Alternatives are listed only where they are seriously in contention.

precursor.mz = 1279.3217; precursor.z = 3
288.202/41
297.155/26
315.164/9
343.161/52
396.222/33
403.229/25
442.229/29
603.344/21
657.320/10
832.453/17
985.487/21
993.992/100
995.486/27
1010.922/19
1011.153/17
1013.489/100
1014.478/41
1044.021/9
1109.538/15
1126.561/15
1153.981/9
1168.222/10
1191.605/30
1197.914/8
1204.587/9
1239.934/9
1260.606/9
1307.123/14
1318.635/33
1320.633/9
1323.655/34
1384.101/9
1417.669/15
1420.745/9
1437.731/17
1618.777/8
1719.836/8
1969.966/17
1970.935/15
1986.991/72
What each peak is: 288.202 = y2; 297.155 = internal-PQA; 315.164 = a4; 343.161 = b4; 396.222 = internal-PQAV; 403.229 = y3; 442.229 = b5; 603.344 = y5; 657.320 = b7; 832.453 = y8; 985.487 = y20-NH3^2; 993.992 = y20^2; 995.486 = b10-H2O; 1013.489 = b10; 1109.538 = b11-NH3; 1126.561 = b11; 1191.605 = y24^2; 1204.587 = y12; 1318.635 = y13; 1323.655 = b13-H2O; 1437.731 = b14-NH3; 1618.777 = y16; 1719.836 = y17; 1969.966 = y20-NH3; 1986.991 = y20
Proposed peptide: [+27.9949]-ASGVVNTENLLNTLPQAVPGITSNVNNGSNGTATVDLR (40%) / another sequence or form (60%)

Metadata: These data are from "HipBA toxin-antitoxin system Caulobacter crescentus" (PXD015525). The sample was taken from Caulobacter vibrioides NA1000. The sample: strain: NA1000; material: cells; genotype: wild type; time: exponential phase; medium: PYE; extract: SCX fraction, IMAC phosphopeptide enrichment. enzyme=trypsin. The instrument in this experiment was Q Exactive; ions were fragmented by HCD.